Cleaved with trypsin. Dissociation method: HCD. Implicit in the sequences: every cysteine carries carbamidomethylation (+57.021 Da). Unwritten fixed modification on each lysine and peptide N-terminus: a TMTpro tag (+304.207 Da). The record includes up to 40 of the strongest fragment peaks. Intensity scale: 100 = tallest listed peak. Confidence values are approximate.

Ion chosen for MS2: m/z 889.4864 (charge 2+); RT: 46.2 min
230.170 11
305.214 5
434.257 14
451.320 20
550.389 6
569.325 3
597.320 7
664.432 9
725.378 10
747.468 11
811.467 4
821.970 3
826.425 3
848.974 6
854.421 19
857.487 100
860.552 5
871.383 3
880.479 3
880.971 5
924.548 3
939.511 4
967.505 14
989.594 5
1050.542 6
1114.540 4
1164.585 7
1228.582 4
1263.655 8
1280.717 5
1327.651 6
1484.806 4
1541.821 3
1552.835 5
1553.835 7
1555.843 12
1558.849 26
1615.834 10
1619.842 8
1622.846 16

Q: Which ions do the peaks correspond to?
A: 451.320 -> y1 +K | 550.389 -> y2 +V | 664.432 -> y3 +N | 811.467 -> y4 +M(ox) | 924.548 -> y5 +L | 434.257 -> b1 +E | 597.320 -> b2 +Y | 725.378 -> b3 +Q | 854.421 -> b4 +E | 967.505 -> b5 +L | 1114.540 -> b6 +M(ox) | 1228.582 -> b7 +N | 1327.651 -> b8 +V | 747.468 -> y4-CH4SO | 860.552 -> y5-CH4SO | 989.594 -> y6-CH4SO | 1280.717 -> y8-CH4SO | 1050.542 -> b6-CH4SO | 1164.585 -> b7-CH4SO | 1263.655 -> b8-CH4SO | 569.325 -> a2 | 826.425 -> a4 | 939.511 -> a5 | 857.487 -> parent-CH4SO++ | 880.479 -> parent-H2O++ | 880.971 -> parent-NH3++ | 305.214 -> tag ion

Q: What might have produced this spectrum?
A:
1) EYQELM(ox)NVK (prob. 0.99)